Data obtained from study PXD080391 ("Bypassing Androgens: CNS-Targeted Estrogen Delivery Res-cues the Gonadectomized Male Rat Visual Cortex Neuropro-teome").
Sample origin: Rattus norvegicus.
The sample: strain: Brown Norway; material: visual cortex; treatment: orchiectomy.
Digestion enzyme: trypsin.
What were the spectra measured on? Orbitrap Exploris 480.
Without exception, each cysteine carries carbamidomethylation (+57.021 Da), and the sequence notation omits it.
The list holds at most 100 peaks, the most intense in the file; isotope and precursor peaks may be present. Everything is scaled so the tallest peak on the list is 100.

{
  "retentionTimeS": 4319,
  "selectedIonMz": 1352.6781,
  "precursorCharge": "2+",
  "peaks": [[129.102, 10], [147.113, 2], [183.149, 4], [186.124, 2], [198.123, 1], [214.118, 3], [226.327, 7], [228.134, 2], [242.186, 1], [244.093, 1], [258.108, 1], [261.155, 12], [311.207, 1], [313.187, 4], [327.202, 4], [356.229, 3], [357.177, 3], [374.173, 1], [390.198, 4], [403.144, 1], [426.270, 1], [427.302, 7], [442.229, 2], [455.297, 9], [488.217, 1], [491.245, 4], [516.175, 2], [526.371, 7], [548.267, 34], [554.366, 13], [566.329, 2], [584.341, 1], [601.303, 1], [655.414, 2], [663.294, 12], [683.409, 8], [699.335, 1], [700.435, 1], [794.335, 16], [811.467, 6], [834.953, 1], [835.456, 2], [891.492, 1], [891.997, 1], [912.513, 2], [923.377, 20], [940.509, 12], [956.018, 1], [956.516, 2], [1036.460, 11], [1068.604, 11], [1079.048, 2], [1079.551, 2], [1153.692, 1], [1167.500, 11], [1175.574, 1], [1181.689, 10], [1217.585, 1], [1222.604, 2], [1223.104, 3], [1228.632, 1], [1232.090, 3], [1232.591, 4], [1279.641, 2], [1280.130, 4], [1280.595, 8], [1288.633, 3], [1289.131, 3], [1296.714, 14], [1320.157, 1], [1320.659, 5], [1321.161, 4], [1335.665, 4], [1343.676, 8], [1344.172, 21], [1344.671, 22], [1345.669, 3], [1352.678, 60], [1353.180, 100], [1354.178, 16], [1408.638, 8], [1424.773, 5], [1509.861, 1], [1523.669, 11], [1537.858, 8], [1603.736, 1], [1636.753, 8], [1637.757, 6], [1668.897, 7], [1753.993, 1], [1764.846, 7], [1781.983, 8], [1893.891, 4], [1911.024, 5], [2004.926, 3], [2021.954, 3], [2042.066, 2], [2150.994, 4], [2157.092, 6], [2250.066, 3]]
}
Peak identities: y1 +K 147.113, y2 +N 261.155, y3 +E 390.198, y4 +T 491.245, y5 +G 548.267, y6 +D 663.294, y7 +M 794.335, y8 +E 923.377, y9 +I 1036.460, y10 +M 1167.500, y11 +L 1280.595, y12 +Q 1408.638, y13 +D 1523.669, y14 +I 1636.753, y15 +K 1764.846, y16 +E 1893.891, y17 +Q 2021.954, y18 +E 2150.994, y19 +V 2250.066, y21^2 +NV 1232.090, y22^2 +L 1288.633, b2 +KL 242.186, b3 +N 356.229, b4 +V 455.297, b5 +V 554.366, b6 +E 683.409, b7 +Q 811.467, b8 +E 940.509, b9 +K 1068.604, b10 +I 1181.689, b11 +D 1296.714, b12 +Q 1424.773, b13 +L 1537.858, b14 +M 1668.897, b14^2 834.953, b15 +I 1781.983, b15^2 891.492, b16 +E 1911.024, b16^2 956.018, b17 +M 2042.066, b18 +D 2157.092, b18^2 1079.048, b21^2 +GTE 1222.604, y1-H2O 129.102, y17-NH3 2004.926, y22-NH3^2 1280.130, a4 427.302, a5 526.371, a6 655.414, a8 912.513, a10 1153.692, a13 1509.861, a15 1753.993, prec-H2O^2 1343.676, prec-NH3^2 1344.172, prec^2 1352.678, internal NV-CO 186.124, internal NV 214.118, internal LN 228.134, internal DQ 244.093, internal EQ 258.108, internal NVV 313.187, internal LNV 327.202, internal VEQ 357.177, internal MIE 374.173, internal DGTE 403.144, internal LNVV 426.270, internal NVVE 442.229, internal DQLM 488.217, b14^2 M+1 835.456, b15^2 M+1 891.997, b16^2 M+1 956.516, b18^2 M+1 1079.551, b21^2 M+1 1223.104, y21^2 M+1 1232.591, y22^2 M+1 1289.131, prec-NH3^2 M+1 1344.671, prec^2 M+1 1353.180, y14 M+1 1637.757
Rank 1: KLNVVEQEKIDQLMIEMDGTENK
Estimated probability: 0.99
Close rivals: none close
Mods: none | Molecular formula: C114H194N30O41S2 | Theoretical neutral mass: 2703.3459 Da | Error: -1.6 ppm | Bonds covered: 22 of 22 | Precursor neutral mass: 2703.342 Da